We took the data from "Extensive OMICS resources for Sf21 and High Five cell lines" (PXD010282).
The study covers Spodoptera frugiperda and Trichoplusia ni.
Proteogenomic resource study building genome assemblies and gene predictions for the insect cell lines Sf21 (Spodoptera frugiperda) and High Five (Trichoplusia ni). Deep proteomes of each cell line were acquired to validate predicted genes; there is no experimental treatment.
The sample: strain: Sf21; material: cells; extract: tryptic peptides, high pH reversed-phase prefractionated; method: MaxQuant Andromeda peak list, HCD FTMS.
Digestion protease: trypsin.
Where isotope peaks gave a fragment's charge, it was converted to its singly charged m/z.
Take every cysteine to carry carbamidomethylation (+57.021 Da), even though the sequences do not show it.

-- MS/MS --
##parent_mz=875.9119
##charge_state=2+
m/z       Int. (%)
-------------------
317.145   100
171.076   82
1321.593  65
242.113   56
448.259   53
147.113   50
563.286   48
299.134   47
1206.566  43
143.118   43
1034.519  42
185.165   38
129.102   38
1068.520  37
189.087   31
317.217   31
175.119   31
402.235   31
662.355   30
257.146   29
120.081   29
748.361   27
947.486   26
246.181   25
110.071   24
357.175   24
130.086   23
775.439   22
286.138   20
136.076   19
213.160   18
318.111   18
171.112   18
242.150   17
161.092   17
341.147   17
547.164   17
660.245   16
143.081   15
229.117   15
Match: STAGIDGDSGDIVDMAVK 99%
Modifications: none; Calculated mass: 1749.8091 Da; Intensity explained: 78%; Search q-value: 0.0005; Organism: Spodoptera frugiperda; Observed mass: 1749.809 Da
Matched peaks: y1 147.113, y2 246.181, y3 317.217, y4 448.259, y5 563.286, y6 662.355, y7 775.439, y9 947.486, y10 1034.519, y12 1206.566, y13 1321.593, b2 189.087, b4 317.145, y1-H2O 129.102, y1-NH3 130.086, b2-H2O 171.076, b3-H2O 242.113, b4-H2O 299.134, a2 161.092, int. GI-CO 143.118, int. GI 171.112, int. IV-CO 185.165, int. IV 213.160, int. ID 229.117, int. AGI 242.150, int. GID 286.138, int. DMA 318.111, int. AGID 357.175